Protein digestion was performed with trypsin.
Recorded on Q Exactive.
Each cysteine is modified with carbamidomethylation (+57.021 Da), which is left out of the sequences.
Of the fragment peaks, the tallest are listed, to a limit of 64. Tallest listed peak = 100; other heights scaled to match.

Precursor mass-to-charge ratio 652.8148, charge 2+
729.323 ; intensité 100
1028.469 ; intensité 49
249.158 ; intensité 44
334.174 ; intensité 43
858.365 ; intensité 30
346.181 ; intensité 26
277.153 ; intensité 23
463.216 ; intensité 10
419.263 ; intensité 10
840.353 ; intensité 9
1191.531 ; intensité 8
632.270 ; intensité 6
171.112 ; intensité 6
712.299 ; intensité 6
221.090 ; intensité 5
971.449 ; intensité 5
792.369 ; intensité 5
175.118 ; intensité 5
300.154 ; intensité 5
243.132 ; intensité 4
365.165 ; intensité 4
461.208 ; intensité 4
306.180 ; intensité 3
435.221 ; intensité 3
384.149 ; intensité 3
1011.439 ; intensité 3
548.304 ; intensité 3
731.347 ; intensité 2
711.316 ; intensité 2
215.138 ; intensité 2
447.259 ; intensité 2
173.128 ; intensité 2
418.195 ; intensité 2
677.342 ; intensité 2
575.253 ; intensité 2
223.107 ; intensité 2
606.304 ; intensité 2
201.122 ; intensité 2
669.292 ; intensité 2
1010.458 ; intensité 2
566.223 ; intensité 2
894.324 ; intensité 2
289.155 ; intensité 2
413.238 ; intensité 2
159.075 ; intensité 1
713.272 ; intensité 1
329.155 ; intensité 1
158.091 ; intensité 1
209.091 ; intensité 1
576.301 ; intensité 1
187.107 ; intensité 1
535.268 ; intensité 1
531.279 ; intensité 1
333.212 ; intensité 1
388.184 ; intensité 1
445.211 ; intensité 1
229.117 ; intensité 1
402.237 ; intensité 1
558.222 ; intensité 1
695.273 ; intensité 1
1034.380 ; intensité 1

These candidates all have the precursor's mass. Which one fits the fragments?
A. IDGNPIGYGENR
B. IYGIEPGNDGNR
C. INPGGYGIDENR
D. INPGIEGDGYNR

Choose B, IYGIEPGNDGNR.

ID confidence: high, 99%
Fragment matches: 175.118 y1, 346.181 y3, 461.208 y4, 575.253 y5, 632.270 y6, 729.323 y7, 365.165 y7 2+, 858.365 y8, 971.449 y9, 1028.469 y10, 1191.531 y11, 277.153 b2, 334.174 b3, 447.259 b4, 576.301 b5, 158.091 y1-NH3, 329.155 y3-NH3, 558.222 y5-NH3, 711.316 y7-H2O, 712.299 y7-NH3, 840.353 y8-H2O, 1010.458 y10-H2O, 1011.439 y10-NH3, 249.158 a2, 306.180 a3, 419.263 a4, 548.304 a5, 171.112 int. GI, 215.138 int. IE-CO, 221.090 int. YG, 243.132 int. IE, 300.154 int. GIE, 384.149 int. PGND, 463.216 int. YGIE